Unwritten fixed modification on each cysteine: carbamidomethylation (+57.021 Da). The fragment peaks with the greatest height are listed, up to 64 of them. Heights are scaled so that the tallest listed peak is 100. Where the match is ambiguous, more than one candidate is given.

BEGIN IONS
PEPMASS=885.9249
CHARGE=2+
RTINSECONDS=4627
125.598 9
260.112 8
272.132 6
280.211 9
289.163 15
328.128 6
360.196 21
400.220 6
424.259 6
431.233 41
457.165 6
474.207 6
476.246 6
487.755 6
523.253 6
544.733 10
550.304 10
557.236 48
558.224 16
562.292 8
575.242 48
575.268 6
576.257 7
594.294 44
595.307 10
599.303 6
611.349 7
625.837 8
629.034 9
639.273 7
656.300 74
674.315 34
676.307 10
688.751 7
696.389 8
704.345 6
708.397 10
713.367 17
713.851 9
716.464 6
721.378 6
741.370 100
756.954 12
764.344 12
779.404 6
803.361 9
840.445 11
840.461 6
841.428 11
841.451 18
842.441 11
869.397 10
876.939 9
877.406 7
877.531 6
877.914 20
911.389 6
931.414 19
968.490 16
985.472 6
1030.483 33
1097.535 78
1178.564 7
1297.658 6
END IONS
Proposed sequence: (pyro)-QFSQTVEQVFYAANR (99%)
Elemental formula: C80H115N21O25
Calculated monoisotopic mass: 1769.8373 Da
Backbone bonds with an ion: 11 of 14
From protein: Choline transporter-like protein 4 (SLC44A4, A3KMY4)
Residues: 130-144
Organism: Bos taurus
Identified fragments: y2-NH3 = 272.132, y2 = 289.163, b3-H2O = 328.128, y3 = 360.196, y4 = 431.233, b4-NH3 = 457.165, b4 = 474.207, y8-NH3^2 = 476.246, b5-H2O = 557.236, b5-NH3 = 558.224, b5 = 575.242, y5 = 594.294, b6-H2O = 656.300, b6 = 674.315, y12-H2O^2 = 704.345, y12^2 = 713.367, y6 = 741.370, b7 = 803.361, y7 = 840.445, precursor-NH3^2 = 877.406, b8 = 931.414, y8 = 968.490, b9 = 1030.483, y9 = 1097.535, y11 = 1297.658

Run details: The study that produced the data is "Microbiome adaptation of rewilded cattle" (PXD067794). The sample material stems from Bos taurus. Sample conditions: material: feces; setting: rewilded free-ranging herd, forest and coastal foraging; extract: microbial cell protein, in-gel tryptic digest. Digestion: trypsin. The instrument used was timsTOF Pro.